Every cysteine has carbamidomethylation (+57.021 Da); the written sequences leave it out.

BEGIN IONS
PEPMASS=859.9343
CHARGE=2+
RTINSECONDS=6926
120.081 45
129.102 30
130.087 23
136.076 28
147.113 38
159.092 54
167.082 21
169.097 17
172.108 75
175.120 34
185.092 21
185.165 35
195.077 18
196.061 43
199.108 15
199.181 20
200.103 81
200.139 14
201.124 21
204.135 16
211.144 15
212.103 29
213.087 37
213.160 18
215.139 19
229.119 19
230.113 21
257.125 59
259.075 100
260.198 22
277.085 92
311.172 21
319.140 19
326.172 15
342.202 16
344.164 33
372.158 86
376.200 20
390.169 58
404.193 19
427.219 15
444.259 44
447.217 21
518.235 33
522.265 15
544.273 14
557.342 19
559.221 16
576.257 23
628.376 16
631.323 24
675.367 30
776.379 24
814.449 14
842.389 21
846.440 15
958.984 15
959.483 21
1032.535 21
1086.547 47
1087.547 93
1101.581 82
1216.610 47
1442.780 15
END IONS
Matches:
  EM(ox)LIDPTVENSVDLK [99%]
Modifications: oxidation on M2 | Calculated monoisotopic mass: 1717.8444 Da | Precursor mass error: +5.6 ppm | Bonds covered: 7 of 14 | Taxon: Caenorhabditis elegans | Residues whose order the peaks leave open: E1-M2, P6-E9, N10-D13
Marked peaks:
m/z 129.102: y1-H2O
m/z 130.087: y1-NH3
m/z 147.113: y1
m/z 213.087: b2-CH4SO
m/z 259.075: b2-H2O
m/z 260.198: y2
m/z 277.085: b2
m/z 326.172: b3-CH4SO
m/z 342.202: LID internal
m/z 372.158: b3-H2O
m/z 390.169: b3
m/z 427.219: IDPT internal
m/z 675.367: y6
m/z 1101.581: y10
m/z 1216.610: y11
m/z 1442.780: y13

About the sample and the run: Species listed for the study: Caenorhabditis elegans and Homo sapiens. Digestion: trypsin. Spectra from Q Exactive HF, fragmentation method HCD.